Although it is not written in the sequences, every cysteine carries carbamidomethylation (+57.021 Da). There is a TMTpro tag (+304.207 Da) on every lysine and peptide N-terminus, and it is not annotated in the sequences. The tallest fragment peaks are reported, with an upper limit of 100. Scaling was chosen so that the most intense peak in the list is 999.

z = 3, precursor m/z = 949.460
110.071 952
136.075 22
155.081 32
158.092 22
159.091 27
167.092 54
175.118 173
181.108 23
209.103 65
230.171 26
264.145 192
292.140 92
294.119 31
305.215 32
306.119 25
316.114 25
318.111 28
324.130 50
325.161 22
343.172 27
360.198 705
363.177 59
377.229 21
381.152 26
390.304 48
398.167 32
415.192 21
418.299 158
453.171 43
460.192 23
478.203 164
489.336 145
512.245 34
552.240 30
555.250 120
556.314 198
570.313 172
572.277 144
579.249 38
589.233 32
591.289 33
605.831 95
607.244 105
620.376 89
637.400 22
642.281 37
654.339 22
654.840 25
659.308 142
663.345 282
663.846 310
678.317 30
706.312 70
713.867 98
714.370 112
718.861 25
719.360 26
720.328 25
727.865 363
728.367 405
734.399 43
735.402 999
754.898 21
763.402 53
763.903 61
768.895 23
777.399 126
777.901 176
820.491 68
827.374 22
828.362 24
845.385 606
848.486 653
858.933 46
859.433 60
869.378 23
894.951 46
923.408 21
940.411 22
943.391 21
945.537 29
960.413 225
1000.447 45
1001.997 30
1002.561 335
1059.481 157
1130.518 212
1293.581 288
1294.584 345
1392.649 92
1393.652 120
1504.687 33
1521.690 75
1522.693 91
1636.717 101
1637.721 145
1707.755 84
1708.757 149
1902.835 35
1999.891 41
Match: LAMDLPGHADEVYAVDWSPDGQR (prob. 99%)
Elemental formula: C119[13C]7H189N31[15N]2O40S | Theoretical neutral mass: 2845.3666 Da | Intensity explained: 87% | Cleavages seen: 20 of 22 | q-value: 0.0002 | From protein: Notchless protein homolog 1 (NLE1, Q9NVX2) | Position in protein: 448-470 | Observed mass: 2845.358 Da
Identified fragments: 110.07 is imm H, 136.08 is imm Y, 155.08 is int(PG), 158.09 is y1-NH3+, 159.09 is imm W, 175.12 is y1+, 181.11 is int(HA-CO), 209.10 is int(HA), 292.14 is int(PGH), 305.22 is cleaved tag, 316.11 is int(ADE), 318.11 is int(AMD), 324.13 is int(HAD), 343.17 is y3-NH3+, 360.20 is y3+, 363.18 is int(PGHA), 381.15 is int(GHAD), 390.30 is a1+, 398.17 is int(PDGQ), 418.30 is b1+, 453.17 is int(HADE), 478.20 is int(PGHAD), 489.34 is b2+, 555.25 is y5-NH3+, 570.31 is b8++, 572.28 is y5+, 605.83 is b9++, 607.24 is int(PGHADE), 620.38 is b3+, 642.28 is y6-NH3+, 654.34 is b10-H2O++, 654.84 is b10-H2O++ M+1, 659.31 is y6+, 663.35 is b10++, 663.85 is b10++ M+1, 718.86 is b11-H2O++, 719.36 is b11-H2O++ M+1, 727.87 is b11++, 728.37 is b11++ M+1, 735.40 is b4+, 777.40 is b12++, 777.90 is b12++ M+1, 820.49 is a5+, 827.37 is y7-H2O+, 828.36 is y7-NH3+, 845.39 is y7+, 848.49 is b5+, 858.93 is b13++, 859.43 is b13++ M+1, 943.39 is y8-NH3+, 945.54 is b6+, 960.41 is y8+, 1002.56 is b7+, 1059.48 is y9+, 1130.52 is y10+, 1293.58 is y11+, 1294.58 is y11+ M+1, 1392.65 is y12+, 1393.65 is y12+ M+1, 1521.69 is y13+, 1522.69 is y13+ M+1, 1636.72 is y14+, 1637.72 is y14+ M+1, 1707.76 is y15+, 1708.76 is y15+ M+1

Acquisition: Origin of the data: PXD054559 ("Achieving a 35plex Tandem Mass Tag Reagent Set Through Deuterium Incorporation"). Organism: Homo sapiens. Recorded for this sample: material: cells. The digestion used trypsin. The experiment used HCD for fragmentation.